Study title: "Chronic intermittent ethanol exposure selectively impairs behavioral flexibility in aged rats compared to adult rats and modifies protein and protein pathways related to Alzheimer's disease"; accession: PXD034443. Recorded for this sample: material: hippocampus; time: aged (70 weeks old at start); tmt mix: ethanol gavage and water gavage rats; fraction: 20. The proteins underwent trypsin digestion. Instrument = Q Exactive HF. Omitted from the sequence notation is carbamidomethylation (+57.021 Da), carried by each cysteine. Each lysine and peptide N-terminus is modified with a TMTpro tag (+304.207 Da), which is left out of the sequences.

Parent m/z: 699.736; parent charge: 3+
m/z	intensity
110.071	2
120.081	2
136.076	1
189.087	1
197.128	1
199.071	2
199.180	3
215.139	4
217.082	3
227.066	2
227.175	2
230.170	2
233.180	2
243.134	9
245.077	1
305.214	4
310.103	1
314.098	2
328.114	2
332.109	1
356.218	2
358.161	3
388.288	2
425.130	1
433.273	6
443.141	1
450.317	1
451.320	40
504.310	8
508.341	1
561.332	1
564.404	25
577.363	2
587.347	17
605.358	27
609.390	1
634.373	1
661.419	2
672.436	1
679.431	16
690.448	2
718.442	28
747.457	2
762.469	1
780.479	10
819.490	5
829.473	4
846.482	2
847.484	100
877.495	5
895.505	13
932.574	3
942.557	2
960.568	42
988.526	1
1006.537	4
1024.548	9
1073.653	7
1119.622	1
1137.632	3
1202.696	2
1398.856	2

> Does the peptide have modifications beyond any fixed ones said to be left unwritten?
No modification to report.

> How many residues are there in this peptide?
It contains 13 residues.

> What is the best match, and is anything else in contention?
QATLELLEDTDLK (99%)

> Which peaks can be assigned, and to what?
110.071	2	?
120.081	2	?
136.076	1	?
189.087	1	int(DT-CO)
197.128	1	int(TL-H2O)
199.071	2	int(DT-H2O)
199.180	3	int(LL-CO)
215.139	4	int(TL)
217.082	3	int(DT)
227.066	2	int(ED-H2O)
227.175	2	int(LL)
230.170	2	?
233.180	2	?
243.134	9	int(LE)
245.077	1	int(ED)
305.214	4	intact tag
310.103	1	?
314.098	2	int(DTD-H2O)
328.114	2	?
332.109	1	int(DTD)
356.218	2	int(LEL)
358.161	3	int(LED)
388.288	2	?
425.130	1	?
433.273	6	b1
443.141	1	?
450.317	1	?
451.320	40	y1
504.310	8	b2
508.341	1	?
561.332	1	?
564.404	25	y2
577.363	2	a3
587.347	17	b3-H2O
605.358	27	b3
609.390	1	?
634.373	1	?
661.419	2	y3-H2O
672.436	1	?
679.431	16	y3
690.448	2	a4
718.442	28	b4
747.457	2	?
762.469	1	y4-H2O
780.479	10	y4
819.490	5	a5
829.473	4	b5-H2O
846.482	2	?
847.484	100	b5
877.495	5	y5-H2O
895.505	13	y5
932.574	3	a6
942.557	2	b6-H2O
960.568	42	b6
988.526	1	?
1006.537	4	y6-H2O
1024.548	9	y6
1073.653	7	b7
1119.622	1	y7-H2O
1137.632	3	y7
1202.696	2	b8
1398.856	2	?

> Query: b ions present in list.
b1, b2, b3, b4, b5, b6, b7 and b8.

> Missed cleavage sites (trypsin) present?
None present.